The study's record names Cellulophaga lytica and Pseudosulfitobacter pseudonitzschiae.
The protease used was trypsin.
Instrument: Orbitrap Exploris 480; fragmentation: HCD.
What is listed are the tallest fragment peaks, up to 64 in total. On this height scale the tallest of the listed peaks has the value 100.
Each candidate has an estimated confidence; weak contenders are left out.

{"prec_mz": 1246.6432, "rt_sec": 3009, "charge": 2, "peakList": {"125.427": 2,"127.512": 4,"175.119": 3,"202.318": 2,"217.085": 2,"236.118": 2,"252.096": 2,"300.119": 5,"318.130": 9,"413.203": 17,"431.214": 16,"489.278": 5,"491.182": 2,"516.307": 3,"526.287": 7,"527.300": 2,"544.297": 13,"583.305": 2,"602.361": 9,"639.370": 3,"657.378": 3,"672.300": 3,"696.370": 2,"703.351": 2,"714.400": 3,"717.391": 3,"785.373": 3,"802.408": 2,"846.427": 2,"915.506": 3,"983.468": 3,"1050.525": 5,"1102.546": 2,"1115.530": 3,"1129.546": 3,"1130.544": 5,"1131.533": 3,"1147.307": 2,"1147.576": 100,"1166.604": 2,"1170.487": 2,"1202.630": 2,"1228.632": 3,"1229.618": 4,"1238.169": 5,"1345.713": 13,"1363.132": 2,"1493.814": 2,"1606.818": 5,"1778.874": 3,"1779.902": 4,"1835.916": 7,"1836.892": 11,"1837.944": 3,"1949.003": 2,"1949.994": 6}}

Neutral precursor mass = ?
A neutral mass of 2491.272 Da follows from (m/z − 1.00728) × 2.

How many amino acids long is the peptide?
Length: 23 residues.

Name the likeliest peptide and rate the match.
SETLILGGDNFVVPGFEDISNLR, probability 99%

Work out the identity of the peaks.
- 1147.58: b11
- 413.20: b4-H2O
- 431.21: b4
- 1345.71: b13
- 544.30: b5
- 602.36: y5
- 318.13: b3
- 1835.92: y17
- 526.29: b5-H2O
- 1130.54: b11-NH3
- 300.12: b3-H2O
- 1606.82: y14
- 489.28: y4
- 1050.53: y9
- 1229.62: b12-NH3
- 1129.55: b11-H2O
- 175.12: y1
- 714.40: b7
- 717.39: y6
- 639.37: b6-H2O
- 1778.87: y16
- 1228.63: b12-H2O
- 657.38: b6
- 983.47: b10-NH3
- 1949.00: y18
- 846.43: y7
- 217.09: b2

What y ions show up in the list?
y1, y4, y5, y6, y7, y9, y14, y16, y17 and y18.

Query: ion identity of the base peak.
The ion b11 accounts for m/z 1147.576: the first 11 residues (SETLILGGDNF), charge 1+.

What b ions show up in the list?
b2, b3, b4, b5, b6, b7, b11 and b13.

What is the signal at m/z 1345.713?
m/z 1345.713 represents b13, namely the first 13 residues (SETLILGGDNFVV), charge 1+.